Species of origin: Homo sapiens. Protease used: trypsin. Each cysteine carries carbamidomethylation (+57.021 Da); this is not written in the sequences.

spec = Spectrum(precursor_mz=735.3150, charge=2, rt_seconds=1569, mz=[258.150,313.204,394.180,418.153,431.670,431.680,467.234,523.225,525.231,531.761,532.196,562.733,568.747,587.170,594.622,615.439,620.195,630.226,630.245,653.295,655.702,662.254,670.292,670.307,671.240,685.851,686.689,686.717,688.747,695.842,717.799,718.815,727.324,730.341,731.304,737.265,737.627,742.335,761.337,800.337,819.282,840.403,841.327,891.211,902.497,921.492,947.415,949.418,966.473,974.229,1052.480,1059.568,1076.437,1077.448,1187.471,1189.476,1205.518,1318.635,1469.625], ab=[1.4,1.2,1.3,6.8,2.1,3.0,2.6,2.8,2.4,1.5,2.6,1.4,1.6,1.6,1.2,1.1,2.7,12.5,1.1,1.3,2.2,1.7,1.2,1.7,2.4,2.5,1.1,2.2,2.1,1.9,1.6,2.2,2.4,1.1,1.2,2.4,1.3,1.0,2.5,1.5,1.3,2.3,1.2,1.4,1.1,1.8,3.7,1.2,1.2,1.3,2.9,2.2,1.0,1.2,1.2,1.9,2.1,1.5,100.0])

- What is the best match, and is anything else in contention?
  1. HQQEFAVPDY[Phospho]R	99%

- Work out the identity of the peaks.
  394.180 b_3; 418.153 y_2; 523.225 b_4; 630.226 y_4; 670.292 b_5; 800.337 y_6; 840.403 b_7; 947.415 y_7; 1052.480 b_9; 1076.437 y_8; 1077.448 y_8 isotope; 1187.471 y_9-NH3; 1469.625 prec

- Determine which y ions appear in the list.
  y2, y4, y6, y7 and y8.